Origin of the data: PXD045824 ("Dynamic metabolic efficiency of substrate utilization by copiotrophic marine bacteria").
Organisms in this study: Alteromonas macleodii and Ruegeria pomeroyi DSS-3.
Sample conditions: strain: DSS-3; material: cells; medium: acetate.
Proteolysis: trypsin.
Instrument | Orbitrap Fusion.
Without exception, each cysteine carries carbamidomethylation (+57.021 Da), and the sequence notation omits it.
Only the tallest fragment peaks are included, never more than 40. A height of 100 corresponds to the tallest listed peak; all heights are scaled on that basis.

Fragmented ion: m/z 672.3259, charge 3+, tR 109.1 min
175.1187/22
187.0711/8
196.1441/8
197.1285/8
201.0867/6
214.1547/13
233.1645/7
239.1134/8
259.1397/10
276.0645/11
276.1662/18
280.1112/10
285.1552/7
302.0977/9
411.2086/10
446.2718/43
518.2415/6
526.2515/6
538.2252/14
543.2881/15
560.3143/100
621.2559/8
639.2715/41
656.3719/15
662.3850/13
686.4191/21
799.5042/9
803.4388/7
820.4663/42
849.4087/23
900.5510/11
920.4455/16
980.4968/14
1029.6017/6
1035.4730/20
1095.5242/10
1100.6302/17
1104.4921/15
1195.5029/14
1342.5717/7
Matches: {"DGEVHTPLADCFLNGITR": "almost certain"}
Elemental formula: C86H135N25O29S | Theoretical neutral mass: 2013.9578 Da | Explained intensity: 76% | Protein: Branched-chain-amino-acid aminotransferase (ilvE, Q5LX36) | Position in protein: 202-219 | Species: Ruegeria pomeroyi | Precursor neutral mass: 2013.956 Da | Order not fixed by the main ion series: D1-E3, V4-H5, P7-L8, G15-I16
Fragment matches:
ion	m/z
y1	175.1187
internal GE	187.0711
internal HT	239.1134
y2-17	259.1397
internal DC	276.0645
y2	276.1662
internal LNG	285.1552
b3	302.0977
y4	446.2718
b10(2+)	518.2415
b5	538.2252
y5-17	543.2881
y5	560.3143
b6-18	621.2559
b6	639.2715
y6-17	656.3719
y7-17	803.4388
y7	820.4663
b8	849.4087
b9	920.4455
y8	980.4968
b10	1035.4730
y9	1095.5242
b11	1195.5029
b12	1342.5717